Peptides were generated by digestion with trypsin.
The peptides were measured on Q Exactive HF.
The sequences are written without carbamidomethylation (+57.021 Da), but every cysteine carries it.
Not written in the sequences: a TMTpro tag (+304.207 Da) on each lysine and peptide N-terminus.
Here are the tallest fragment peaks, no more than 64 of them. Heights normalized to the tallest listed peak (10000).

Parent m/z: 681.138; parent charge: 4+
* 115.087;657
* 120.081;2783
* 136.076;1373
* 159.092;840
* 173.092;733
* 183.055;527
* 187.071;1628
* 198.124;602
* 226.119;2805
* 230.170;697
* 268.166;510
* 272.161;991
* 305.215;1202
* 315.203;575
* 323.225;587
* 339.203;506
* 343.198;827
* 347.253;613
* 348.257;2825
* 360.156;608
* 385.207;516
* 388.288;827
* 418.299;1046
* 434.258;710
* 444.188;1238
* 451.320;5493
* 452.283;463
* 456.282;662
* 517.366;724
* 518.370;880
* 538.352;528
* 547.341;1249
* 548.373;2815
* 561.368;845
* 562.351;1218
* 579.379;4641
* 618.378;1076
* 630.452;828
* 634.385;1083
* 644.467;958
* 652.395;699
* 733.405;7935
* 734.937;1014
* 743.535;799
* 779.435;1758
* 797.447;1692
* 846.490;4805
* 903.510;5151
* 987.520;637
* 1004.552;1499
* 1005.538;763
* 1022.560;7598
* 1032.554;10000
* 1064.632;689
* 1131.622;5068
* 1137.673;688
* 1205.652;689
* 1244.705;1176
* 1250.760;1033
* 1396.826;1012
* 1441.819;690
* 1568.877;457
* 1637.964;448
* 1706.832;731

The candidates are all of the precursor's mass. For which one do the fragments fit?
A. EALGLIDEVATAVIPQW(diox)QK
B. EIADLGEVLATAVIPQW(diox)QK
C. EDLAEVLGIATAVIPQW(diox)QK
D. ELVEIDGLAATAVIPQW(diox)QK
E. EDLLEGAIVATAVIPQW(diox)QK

Choice B (EIADLGEVLATAVIPQW(diox)QK).

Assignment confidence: highly likely
Labelled peaks: immonium W (159.092); AT internal (173.092); AD internal (187.071); PQ-CO internal (198.124); PQ internal (226.119); TAV internal (272.161); whole tag (305.215); IPQ internal (339.203); ATAV internal (343.198); b1 (434.258); PQW(diox) internal (444.188); y1 (451.320); b2 (547.341); y2-H2O (561.368); y2-NH3 (562.351); y2 (579.379); b3 (618.378); b4 (733.405); y3-H2O (779.435); y3 (797.447); b5 (846.490); b6 (903.510); a7 (1004.552); y5-NH3 (1005.538); y5 (1022.560); b7 (1032.554); b8 (1131.622); b9 (1244.705); b13-H2O (1568.877)